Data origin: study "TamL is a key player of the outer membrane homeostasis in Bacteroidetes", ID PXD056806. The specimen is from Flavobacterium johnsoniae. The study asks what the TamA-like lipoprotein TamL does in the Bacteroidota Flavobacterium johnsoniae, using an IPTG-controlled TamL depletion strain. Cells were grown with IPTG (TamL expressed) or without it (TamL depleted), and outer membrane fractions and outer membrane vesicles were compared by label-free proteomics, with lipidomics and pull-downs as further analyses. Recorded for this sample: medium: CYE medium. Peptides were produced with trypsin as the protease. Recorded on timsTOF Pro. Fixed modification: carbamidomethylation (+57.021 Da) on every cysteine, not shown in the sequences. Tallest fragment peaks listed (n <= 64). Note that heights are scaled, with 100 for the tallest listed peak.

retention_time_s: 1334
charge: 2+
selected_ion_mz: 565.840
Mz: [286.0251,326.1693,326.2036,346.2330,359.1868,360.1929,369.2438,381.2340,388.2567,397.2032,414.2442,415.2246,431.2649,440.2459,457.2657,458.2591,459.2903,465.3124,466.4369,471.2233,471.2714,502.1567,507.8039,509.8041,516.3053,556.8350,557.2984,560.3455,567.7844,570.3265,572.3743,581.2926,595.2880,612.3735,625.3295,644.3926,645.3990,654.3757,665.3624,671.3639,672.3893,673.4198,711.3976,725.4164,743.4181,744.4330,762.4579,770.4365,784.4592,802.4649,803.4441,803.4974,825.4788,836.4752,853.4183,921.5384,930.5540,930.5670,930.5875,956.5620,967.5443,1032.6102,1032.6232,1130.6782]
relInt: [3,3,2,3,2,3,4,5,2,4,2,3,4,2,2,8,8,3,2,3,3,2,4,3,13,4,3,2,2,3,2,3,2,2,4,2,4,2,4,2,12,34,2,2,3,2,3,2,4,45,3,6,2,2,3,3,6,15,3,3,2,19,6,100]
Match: VTKETLAQLK
Assignment confidence: 0.99
Other contenders: none in contention
Calculated mass: 1129.6707 Da
Backbone bonds with an ion: 7 of 9
Measured neutral mass: 1129.665 Da
Fragment annotation: 388.2567 (y(3)); 459.2903 (y(4)); 572.3743 (y(5)); 673.4198 (y(6)); 802.4649 (y(7)); 930.5670 (y(8)); 516.3053 (y(9)++); 458.2591 (b(4)); 672.3893 (b(6)); 743.4181 (b(7)); 784.4592 (y(7)-H2O); 457.2657 (y(8)-NH3++); 440.2459 (b(4)-H2O); 654.3757 (b(6)-H2O); 725.4164 (b(7)-H2O); 967.5443 (b(9)-NH3); 644.3926 (a(6)); 556.8350 (precursor-H2O++); 1130.6782 (precursor)